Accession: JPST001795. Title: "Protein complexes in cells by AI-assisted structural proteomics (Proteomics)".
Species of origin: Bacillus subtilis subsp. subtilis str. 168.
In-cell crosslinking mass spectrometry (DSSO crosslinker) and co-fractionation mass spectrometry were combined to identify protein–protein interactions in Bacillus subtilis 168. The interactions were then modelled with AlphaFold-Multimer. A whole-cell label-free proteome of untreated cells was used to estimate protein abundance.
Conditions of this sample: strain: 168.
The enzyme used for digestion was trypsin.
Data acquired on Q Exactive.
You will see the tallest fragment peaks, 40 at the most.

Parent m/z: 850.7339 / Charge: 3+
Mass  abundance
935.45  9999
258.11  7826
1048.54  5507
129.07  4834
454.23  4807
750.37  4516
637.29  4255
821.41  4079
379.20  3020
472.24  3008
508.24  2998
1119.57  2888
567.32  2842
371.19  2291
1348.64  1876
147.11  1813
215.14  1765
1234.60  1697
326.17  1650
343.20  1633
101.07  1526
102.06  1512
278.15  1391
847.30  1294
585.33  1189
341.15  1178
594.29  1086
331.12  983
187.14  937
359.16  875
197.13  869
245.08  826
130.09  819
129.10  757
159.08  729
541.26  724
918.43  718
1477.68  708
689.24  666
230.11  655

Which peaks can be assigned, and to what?
* 147.11 = y1
* 278.15 = y2
* 379.20 = y3
* 508.24 = y4
* 637.29 = y5
* 750.37 = y6
* 821.41 = y7
* 935.45 = y8
* 1048.54 = y9
* 1119.57 = y10
* 1234.60 = y11
* 1348.64 = y12
* 1477.68 = y13
* 129.07 = b2
* 258.11 = b3
* 371.19 = b4
* 472.24 = b5
* 585.33 = b6
* 129.10 = y1-18
* 130.09 = y1-17
* 454.23 = b5-18
* 567.32 = b6-18
* 101.07 = a2
* 230.11 = a3
* 343.20 = a4
* 159.08 = int(SA)
* 187.14 = int(IT-28)
* 197.13 = int(IT-18)
* 215.14 = int(IT)
* 245.08 = int(DE)
* 331.12 = int(SGAD)
* 102.06 = imm E

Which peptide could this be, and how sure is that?
GAEITISASGADENDALNALEETMK
ID confidence: 0.99